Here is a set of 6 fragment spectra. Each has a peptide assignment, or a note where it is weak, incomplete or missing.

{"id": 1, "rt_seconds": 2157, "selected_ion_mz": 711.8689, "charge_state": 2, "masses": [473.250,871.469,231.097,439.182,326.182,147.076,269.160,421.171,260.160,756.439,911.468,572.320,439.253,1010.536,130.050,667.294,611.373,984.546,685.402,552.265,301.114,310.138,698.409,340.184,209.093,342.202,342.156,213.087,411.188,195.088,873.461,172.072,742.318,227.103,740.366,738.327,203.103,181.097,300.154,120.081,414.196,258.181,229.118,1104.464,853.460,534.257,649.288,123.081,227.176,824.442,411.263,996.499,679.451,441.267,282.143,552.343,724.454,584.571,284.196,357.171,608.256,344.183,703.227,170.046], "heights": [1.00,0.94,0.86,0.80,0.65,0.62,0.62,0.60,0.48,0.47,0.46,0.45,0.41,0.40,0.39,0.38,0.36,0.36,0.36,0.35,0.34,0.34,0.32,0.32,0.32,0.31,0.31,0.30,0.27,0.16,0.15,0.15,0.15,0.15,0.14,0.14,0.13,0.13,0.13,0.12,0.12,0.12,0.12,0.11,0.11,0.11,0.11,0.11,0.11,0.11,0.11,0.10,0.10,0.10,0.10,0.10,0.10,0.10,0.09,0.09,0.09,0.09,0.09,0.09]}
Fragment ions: [(120.081, "Imm-F"), (181.097, "a2+"), (195.088, "int(GH)"), (203.103, "int(TE-CO)"), (209.093, "b2+"), (213.087, "int(TE-H2O)"), (229.118, "int(LD)"), (231.097, "int(TE)"), (269.160, "y2+"), (282.143, "a3+"), (284.196, "int(ALV)"), (300.154, "int(LDA)"), (310.138, "b3+"), (326.182, "y3+"), (342.156, "int(FGH)"), (344.183, "int(TEL)"), (411.188, "a4+"), (421.171, "b4-H2O+"), (439.182, "b4+"), (473.250, "y4+"), (534.257, "b5-H2O+"), (552.265, "b5+"), (572.320, "y5+"), (649.288, "b6-H2O+"), (667.294, "b6+"), (685.402, "y6+"), (738.327, "b7+"), (756.439, "y7+"), (853.460, "y8-H2O+"), (871.469, "y8+"), (984.546, "y9+")]
Hits:
1. (-17.03)-QPTELDALVFGHL - 0.99

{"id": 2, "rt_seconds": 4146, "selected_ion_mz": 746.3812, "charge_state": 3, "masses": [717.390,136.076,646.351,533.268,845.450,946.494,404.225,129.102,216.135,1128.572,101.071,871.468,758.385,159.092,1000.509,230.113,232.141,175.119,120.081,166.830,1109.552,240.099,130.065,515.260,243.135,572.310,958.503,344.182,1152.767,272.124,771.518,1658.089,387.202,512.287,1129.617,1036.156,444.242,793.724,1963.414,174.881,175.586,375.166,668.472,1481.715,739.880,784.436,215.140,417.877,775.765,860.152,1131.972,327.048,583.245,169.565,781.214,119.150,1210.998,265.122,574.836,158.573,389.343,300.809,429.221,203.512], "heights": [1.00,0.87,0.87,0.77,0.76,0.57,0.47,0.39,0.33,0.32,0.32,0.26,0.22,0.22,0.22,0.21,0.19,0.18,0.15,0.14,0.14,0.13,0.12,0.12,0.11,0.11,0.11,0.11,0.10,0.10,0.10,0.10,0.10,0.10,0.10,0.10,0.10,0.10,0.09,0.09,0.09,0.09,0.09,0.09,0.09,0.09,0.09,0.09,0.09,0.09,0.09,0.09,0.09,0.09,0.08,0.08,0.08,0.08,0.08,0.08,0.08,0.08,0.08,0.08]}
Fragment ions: [(101.071, "Imm-Q"), (136.076, "Imm-Y"), (159.092, "Imm-W"), (175.119, "y1+"), (215.140, "int(LE-CO)"), (216.135, "b2+"), (230.113, "int(TQ)"), (232.141, "y2+"), (243.135, "int(LE)"), (344.182, "int(IET)"), (387.202, "y4-NH3+"), (404.225, "y4+"), (444.242, "b4+"), (515.260, "y5-H2O+"), (533.268, "y5+"), (572.310, "b5+"), (646.351, "y6+"), (717.390, "y7+"), (758.385, "b6+"), (845.450, "y8+"), (871.468, "b7+"), (946.494, "y9+"), (1000.509, "b8+"), (1109.552, "y10+"), (1128.572, "b9+")]
Hits:
1. SKIDQWLEQYTQAIETAGR - 0.99

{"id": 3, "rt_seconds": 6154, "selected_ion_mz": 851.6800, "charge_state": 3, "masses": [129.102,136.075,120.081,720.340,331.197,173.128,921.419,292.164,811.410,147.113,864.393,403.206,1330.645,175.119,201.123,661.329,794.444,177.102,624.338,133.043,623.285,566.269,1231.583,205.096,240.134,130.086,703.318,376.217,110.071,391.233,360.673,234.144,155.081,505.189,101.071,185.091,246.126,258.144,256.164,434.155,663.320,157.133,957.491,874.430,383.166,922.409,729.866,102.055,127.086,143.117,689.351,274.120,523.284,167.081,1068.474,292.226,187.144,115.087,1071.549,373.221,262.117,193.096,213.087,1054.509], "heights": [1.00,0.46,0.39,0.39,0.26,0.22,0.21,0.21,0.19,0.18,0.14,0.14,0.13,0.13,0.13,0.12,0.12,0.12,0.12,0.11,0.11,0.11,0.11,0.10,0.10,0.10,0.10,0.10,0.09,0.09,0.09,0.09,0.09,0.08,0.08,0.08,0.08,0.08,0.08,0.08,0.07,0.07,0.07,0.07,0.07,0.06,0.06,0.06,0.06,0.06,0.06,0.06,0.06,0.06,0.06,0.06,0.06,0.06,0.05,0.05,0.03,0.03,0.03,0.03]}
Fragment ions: [(120.081, "Imm-F"), (136.075, "Imm-Y"), (177.102, "a2+"), (205.096, "b2+"), (262.117, "b3+"), (360.673, "y8++"), (383.166, "int(PGGGN)"), (403.206, "y5+"), (566.269, "y6+"), (623.285, "y7+"), (703.318, "y8-NH3+"), (720.340, "y8+"), (864.393, "y10+"), (921.419, "y11+"), (1068.474, "y12+")]
Hits:
1. GFGDGYN(+0.98)GYGGGPGGGNFGGSPGYGGGRG - 0.75
2. GFGDGYNGYGGGPGGGN(+0.98)FGGSPGYGGGRG - 0.15

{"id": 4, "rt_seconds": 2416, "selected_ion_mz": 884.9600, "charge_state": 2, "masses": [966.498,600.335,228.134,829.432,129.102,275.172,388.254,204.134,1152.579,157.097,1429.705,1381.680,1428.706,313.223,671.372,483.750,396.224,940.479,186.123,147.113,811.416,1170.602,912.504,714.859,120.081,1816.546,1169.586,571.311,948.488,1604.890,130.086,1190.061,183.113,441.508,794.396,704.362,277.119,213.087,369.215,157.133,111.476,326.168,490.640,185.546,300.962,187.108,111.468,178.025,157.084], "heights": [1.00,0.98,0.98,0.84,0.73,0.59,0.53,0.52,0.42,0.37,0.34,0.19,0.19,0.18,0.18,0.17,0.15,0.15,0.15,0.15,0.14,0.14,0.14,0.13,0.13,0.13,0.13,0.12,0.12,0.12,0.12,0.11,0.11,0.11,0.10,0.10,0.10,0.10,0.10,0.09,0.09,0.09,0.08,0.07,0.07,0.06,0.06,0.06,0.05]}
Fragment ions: [(120.081, "Imm-F"), (129.102, "a2+"), (130.086, "y1-NH3+"), (147.113, "y1+"), (157.097, "b2+"), (186.123, "y2-H2O+"), (187.108, "y2-NH3+"), (204.134, "y2+"), (213.087, "int(PD)"), (228.134, "b3+"), (275.172, "y3+"), (277.119, "int(FE)"), (326.168, "int(PDI)"), (388.254, "y4+"), (483.750, "y10++"), (600.335, "y6+"), (671.372, "y7+"), (704.362, "b7+"), (714.859, "y14++"), (829.432, "y9+"), (940.479, "b9+"), (948.488, "y10-H2O+"), (966.498, "y10+"), (1169.586, "b12+"), (1381.680, "b14+"), (1428.706, "y14+")]
Hits:
1. GVAIFESVHGTAPDIAGK - 0.99

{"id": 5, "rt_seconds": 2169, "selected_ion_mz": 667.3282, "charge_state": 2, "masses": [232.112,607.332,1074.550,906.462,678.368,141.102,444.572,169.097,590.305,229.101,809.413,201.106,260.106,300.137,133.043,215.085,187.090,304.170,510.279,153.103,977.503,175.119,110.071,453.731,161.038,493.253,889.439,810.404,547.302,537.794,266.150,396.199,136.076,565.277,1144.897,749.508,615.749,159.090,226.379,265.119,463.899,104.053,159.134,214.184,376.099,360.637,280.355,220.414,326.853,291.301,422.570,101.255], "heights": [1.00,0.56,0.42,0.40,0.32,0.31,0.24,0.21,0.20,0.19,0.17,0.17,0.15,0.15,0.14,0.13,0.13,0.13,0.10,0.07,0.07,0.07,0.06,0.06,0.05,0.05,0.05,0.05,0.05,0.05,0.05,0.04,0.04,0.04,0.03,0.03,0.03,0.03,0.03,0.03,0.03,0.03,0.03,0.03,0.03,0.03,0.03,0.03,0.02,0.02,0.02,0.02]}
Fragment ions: [(104.053, "Imm-M"), (110.071, "Imm-H"), (133.043, "a1+"), (141.102, "int(PA-CO)"), (169.097, "int(PA)"), (175.119, "y1+"), (201.106, "int(PM-CO)"), (229.101, "int(PM)"), (232.112, "a2+"), (260.106, "b2+"), (266.150, "int(PAP)"), (300.137, "int(APM)"), (396.199, "y3-NH3+"), (453.731, "y8++"), (493.253, "y4-NH3+"), (510.279, "y4+"), (565.277, "int(PAPMAP)"), (590.305, "y5-NH3+"), (607.332, "y5+"), (678.368, "y6+"), (809.413, "y7+"), (889.439, "y8-NH3+"), (906.462, "y8+"), (977.503, "y9+"), (1074.550, "y10+")]
Hits:
1. C(+57.02)VPAPMAPPHTR - 0.99

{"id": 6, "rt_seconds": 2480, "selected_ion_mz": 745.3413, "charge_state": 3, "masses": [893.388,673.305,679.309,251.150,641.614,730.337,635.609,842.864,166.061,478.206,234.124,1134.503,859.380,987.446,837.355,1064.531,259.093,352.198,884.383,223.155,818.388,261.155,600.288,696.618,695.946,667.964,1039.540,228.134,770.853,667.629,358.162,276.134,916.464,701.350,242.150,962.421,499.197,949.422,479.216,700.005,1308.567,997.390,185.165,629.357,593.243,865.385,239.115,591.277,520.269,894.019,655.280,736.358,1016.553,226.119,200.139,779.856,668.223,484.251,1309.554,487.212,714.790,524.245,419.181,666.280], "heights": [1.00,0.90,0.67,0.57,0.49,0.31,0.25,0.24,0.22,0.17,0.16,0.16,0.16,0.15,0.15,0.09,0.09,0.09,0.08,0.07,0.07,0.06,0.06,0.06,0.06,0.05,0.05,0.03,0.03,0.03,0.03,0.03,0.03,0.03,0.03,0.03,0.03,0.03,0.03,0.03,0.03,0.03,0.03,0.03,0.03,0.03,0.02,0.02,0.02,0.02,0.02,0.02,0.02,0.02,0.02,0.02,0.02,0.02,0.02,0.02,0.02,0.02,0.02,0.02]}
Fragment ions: [(261.155, "y2+"), (352.198, "int(IHT)"), (419.181, "y7++"), (478.206, "y4+"), (499.197, "y8++"), (641.614, "y16+++"), (679.309, "y17+++"), (837.355, "y7+"), (842.864, "y14++"), (884.383, "y15-H2O++"), (893.388, "y15++"), (987.446, "b16++"), (997.390, "y8+")]
Hits:
1. (+42.01)-RIHTGDRPYVC(+57.02)PFDGC(+57.02)NK - 0.90

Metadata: This one is from Homo sapiens. MS/MS fragmentation: HCD.